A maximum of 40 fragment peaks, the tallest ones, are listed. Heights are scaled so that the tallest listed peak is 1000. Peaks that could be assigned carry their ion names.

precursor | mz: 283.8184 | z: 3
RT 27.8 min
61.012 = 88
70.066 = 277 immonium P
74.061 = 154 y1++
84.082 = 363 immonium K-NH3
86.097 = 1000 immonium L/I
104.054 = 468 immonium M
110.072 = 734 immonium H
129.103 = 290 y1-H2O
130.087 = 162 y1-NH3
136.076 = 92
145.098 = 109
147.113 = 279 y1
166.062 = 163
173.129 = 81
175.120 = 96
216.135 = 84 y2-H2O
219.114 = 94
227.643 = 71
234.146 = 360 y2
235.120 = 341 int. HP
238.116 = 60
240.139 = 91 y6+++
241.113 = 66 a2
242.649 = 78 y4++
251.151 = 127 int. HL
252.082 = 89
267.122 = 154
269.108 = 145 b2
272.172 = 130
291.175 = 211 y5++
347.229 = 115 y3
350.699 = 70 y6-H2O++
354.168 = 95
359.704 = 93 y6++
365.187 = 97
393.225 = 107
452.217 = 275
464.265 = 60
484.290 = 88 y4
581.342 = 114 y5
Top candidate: MHPHLSK
P(correct): 99%
Modifications: none | Elemental formula: C37H60N12O9S | Share of listed intensity explained: 75% | Bond coverage: 6 of 6 | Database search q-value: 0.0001 | Protein: RNA-binding protein with serine-rich domain 1 (RNPS1, Q15287) | Order not fixed by the main ion series: none

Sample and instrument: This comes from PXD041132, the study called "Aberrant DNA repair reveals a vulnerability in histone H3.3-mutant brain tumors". Species: Homo sapiens. Recorded for this sample: strain: U2OS; material: cells (histone gel bands from total extract). Protease used: trypsin. These are HCD spectra acquired on Q Exactive HF.